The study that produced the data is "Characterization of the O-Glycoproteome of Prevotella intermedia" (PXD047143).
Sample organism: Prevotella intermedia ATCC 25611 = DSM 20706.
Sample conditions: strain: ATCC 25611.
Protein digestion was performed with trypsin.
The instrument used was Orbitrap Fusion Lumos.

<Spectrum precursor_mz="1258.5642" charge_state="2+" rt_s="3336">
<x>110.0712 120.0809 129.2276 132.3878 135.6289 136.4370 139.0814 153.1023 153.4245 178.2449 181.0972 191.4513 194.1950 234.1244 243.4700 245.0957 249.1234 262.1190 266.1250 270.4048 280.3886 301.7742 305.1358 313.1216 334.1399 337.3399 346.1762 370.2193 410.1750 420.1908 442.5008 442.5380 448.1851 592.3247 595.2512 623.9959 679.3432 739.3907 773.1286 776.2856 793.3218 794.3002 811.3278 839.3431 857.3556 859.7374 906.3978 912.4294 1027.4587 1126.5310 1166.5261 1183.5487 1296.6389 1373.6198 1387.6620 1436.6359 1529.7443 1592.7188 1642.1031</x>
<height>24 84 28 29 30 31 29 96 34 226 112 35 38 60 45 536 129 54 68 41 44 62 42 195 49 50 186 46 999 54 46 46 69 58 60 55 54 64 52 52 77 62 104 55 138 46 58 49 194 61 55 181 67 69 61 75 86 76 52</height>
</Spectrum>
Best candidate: DTFGENFIGVGIHQFNQSDPM[Oxidation]F, probability 90%
Modifications: oxidation on M21
Monoisotopic mass: 2515.1114 Da
Bonds covered: 6 of 21
Precursor neutral mass: 2515.114 Da
Fragment assignments: y2 = 313.12, y3 = 410.18, y12 = 1436.64, y14 = 1592.72, b7 = 811.33, b13 = 1387.66, y2-CH4SO = 249.12, y3-CH4SO = 346.18, b7-H2O = 793.32, b7-NH3 = 794.30, b8-H2O = 906.40, internal-FGE = 334.14, internal-FGEN = 448.19, immonium H = 110.07, immonium F = 120.08